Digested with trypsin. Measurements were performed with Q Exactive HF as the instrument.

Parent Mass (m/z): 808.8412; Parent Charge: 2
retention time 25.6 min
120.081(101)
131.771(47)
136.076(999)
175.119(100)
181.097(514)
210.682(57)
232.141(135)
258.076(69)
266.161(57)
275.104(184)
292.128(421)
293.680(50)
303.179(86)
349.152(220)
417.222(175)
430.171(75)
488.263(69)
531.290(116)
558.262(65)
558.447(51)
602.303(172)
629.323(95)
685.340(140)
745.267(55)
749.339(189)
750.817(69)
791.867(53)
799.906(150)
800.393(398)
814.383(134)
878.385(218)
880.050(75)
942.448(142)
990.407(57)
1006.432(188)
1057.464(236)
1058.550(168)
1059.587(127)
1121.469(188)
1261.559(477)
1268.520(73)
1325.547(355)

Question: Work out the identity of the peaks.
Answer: 175.12 y1 +R, 232.14 y2 +G, 303.18 y3 +A, 417.22 y4 +N, 488.26 y5 +A, 602.30 y6 +N, 749.34 y7 +M[Oxidation], 878.39 y8 +E, 1006.43 y9 +Q, 1121.47 y10 +D, 1268.52 y11 +F, 1325.55 y12 +G, 292.13 b2 +YQ, 349.15 b3 +G, 685.34 y7-CH4SO, 814.38 y8-CH4SO, 1057.46 y10-CH4SO, 1261.56 y12-CH4SO, 275.10 b2-NH3, 120.08 imm(F), 136.08 imm(Y)

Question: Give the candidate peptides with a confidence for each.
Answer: YQGFDQEM[Oxidation]NANAGR
Estimated probability: 0.99
Lower-ranked matches: none found

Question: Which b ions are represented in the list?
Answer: b2 and b3.

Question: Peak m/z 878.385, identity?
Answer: The peak at m/z 878.385 is the ion y8, which here means the last 8 residues (EMNANAGR), charge 1+.